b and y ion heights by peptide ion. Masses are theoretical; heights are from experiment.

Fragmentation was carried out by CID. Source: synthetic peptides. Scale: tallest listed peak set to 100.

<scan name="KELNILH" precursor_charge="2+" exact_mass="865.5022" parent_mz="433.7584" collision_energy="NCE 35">
<x>156.077 258.145 269.161 369.711 371.229 382.245 485.272 496.288 598.356 609.372 711.440 738.414</x>
<RelativeIntensity>96 4 20 4 8 8 2 12 14 53 100 78</RelativeIntensity>
<ann>"y1" "b2" "y2" "y6++" "b3" "y3" "b4" "y4" "b5" "y5" "b6" "y6"</ann>
</scan>

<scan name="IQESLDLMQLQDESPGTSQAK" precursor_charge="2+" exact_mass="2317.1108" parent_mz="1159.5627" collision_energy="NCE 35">
<x>371.193 433.241 458.225 534.288 571.309 591.310 686.336 688.362 775.394 799.420 904.437 930.460 1019.464 1038.991 1058.519 1103.021 1147.523 1171.603 1260.607 1299.661 1388.665 1414.688 1519.706 1543.731 1630.763 1632.790 1747.817 1784.837 1860.901 1885.885 1947.933 1972.917</x>
<RelativeIntensity>2 5 2 2 3 4 7 100 53 10 18 17 52 5 20 4 26 12 46 22 36 14 32 31 42 16 13 2 4 7 3 3</RelativeIntensity>
<ann>"b3" "y4" "b4" "y5" "b5" "y6" "b6" "y7" "y8" "b7" "y9" "b8" "y10" "y19++" "b9" "y20++" "y11" "b10" "y12" "b11" "y13" "b12" "y14" "b13" "b14" "y15" "y16" "b16" "y17" "b17" "y18" "b18"</ann>
</scan>

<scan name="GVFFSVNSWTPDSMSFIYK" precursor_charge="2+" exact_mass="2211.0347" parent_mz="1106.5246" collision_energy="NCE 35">
<x>423.260 451.234 538.266 570.329 637.334 657.361 751.377 788.401 838.409 875.433 954.945 990.460 1024.489 1028.480 1087.513 1125.536 1188.561 1337.616 1374.640 1461.672 1555.689 1575.715 1642.721 1674.783 1761.815 1789.789 1902.873</x>
<RelativeIntensity>4 1 3 4 4 9 3 3 6 8 5 7 12 6 100 8 80 1 25 18 3 23 2 4 5 3 7</RelativeIntensity>
<ann>"y3" "b4" "b5" "y4" "b6" "y5" "b7" "y6" "b8" "y7" "y16++" "y8" "b9" "y17++" "y9" "b10" "y10" "b12" "y11" "y12" "b14" "y13" "b15" "y14" "y15" "b16" "b17"</ann>
</scan>